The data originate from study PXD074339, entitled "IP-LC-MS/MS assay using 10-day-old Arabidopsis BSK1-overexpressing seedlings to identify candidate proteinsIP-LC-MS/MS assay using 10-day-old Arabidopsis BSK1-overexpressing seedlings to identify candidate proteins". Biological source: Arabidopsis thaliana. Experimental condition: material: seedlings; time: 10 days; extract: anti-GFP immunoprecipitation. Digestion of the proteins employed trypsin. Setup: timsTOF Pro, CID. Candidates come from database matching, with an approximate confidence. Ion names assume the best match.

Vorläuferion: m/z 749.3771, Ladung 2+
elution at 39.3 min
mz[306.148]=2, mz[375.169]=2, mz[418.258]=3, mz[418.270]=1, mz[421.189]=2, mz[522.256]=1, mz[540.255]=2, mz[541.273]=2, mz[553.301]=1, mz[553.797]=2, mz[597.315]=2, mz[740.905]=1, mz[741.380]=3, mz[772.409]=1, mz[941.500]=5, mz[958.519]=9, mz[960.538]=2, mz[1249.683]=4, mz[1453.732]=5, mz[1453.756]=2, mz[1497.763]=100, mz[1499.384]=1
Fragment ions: 418.258 is y3 +SRR | 958.519 is y9 | 553.301 is y10++ +F | 306.148 is b3 +TGF | 540.255 is b5 +SF | 772.409 is y7-H2O | 941.500 is y9-NH3 | 375.169 is b4-H2O | 1497.763 is precursor
First choice: TGFSFPASIGDSRR (prob. 0.90)
PTMs: none | Formula: C65H100N20O21 | Calculated mass: 1496.7372 Da | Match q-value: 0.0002 | Protein match: Fatty-acid-binding protein 1 (FAP1, Q9M1X2) | Residues: 83-96 | Taxon: Arabidopsis thaliana